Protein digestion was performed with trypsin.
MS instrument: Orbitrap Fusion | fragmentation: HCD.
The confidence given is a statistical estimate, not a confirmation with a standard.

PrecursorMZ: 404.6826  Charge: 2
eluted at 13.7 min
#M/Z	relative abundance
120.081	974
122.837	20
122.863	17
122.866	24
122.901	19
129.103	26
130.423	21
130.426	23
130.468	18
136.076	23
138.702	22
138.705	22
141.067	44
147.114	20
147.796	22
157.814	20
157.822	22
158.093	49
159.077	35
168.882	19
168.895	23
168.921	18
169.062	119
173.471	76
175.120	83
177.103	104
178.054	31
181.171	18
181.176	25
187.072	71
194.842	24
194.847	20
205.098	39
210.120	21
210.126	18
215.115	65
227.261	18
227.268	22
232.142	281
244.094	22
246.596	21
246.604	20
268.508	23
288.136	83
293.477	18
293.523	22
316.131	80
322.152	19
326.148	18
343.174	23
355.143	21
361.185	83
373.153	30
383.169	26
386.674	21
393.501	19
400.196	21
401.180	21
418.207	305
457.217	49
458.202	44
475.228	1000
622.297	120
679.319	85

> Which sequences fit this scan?
EGFGGEGR (secure)

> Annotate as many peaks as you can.
475.228 y5, 120.081 immonium F, 418.207 y4, 232.142 y2, 622.297 y6, 169.062 b2-H2O, 177.103 internal GF-CO, 679.319 y7, 361.185 y3, 175.120 y1, 316.131 b3-H2O, 187.072 b2, 215.115 y2-NH3, 158.093 y1-NH3, 457.217 y5-H2O, 458.202 y5-NH3, 205.098 internal GF, 159.077 a2, 373.153 b4-H2O, 343.174 y3-H2O, 244.094 internal GGE, 401.180 y4-NH3, 400.196 y4-H2O

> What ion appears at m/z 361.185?
The ion y3 gives the peak at m/z 361.185; it corresponds to the last 3 residues (EGR), charge 1+.

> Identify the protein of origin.
ATP synthase gamma chain (atpG, A0A6G7GQ44, Kuenenia stuttgartiensis), residues 196 to 203.